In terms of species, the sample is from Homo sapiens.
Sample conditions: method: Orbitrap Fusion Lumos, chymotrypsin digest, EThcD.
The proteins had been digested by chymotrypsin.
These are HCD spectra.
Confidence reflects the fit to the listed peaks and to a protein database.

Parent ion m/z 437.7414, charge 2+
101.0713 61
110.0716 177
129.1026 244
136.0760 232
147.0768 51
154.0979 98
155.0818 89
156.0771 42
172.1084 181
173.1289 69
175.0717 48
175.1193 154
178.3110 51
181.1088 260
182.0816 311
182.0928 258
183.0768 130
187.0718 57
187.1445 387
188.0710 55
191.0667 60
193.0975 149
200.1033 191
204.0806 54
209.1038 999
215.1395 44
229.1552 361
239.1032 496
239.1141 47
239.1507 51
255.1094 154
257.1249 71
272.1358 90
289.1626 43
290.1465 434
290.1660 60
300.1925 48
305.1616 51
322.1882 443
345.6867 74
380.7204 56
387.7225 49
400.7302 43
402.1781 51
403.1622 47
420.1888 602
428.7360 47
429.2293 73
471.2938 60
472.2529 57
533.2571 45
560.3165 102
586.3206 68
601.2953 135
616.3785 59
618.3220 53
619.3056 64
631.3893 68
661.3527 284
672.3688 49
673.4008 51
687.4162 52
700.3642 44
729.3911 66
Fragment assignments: none
Suggested sequence: no peptide assigned